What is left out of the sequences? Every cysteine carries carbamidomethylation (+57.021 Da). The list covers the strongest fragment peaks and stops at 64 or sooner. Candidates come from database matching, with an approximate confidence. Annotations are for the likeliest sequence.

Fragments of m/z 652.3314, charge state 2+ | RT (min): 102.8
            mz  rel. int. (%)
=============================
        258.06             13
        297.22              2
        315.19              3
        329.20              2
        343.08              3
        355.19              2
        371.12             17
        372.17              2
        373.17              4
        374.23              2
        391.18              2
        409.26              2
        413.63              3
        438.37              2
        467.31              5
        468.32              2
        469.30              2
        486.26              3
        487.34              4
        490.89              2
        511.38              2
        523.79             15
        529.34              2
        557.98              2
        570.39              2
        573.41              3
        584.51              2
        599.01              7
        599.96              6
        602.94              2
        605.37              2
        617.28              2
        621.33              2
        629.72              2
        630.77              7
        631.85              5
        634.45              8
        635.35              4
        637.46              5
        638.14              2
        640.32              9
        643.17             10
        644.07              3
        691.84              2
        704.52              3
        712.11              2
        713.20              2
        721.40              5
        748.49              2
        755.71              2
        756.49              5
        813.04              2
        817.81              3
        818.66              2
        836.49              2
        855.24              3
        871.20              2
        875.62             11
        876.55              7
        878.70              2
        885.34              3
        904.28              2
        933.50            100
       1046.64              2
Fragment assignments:
258.06 → b2
343.08 → a3
371.12 → b3
372.17 → b3 isotope
467.31 → y8 2+
523.79 → y9 2+
573.41 → y10 2+
643.17 → precursor-H2O 2+
721.40 → y6
933.50 → y8
Leading candidate: [Carbamyl]-DVLPDPIYNSK
P(correct): 0.85
Mods: carbamylation on the N-terminus
Formula: C58H90N14O20
Calculated mass: 1302.6456 Da
Precursor error: +2.0 ppm
Matched intensity: 50%
Bonds covered: 4 of 10
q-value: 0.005
Protein: Small ribosomal subunit protein uS7 (rpsG, P21469)
Residues whose order the peaks leave open: P4-D5, P6-K11

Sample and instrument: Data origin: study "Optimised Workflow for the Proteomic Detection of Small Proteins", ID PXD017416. Species sampled: Bacillus subtilis subsp. subtilis str. 168. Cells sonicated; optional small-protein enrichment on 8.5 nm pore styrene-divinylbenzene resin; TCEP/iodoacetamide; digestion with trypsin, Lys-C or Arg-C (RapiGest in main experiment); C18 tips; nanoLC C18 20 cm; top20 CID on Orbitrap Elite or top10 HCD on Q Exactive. Conditions of this sample: strain: 168 trp+; material: cells; extract: Lys-C digest; method: LTQ Orbitrap Elite, CID. Protease: trypsin. Method used for fragmentation: CID. Expect fragment mass errors of up to 0.5 m/z.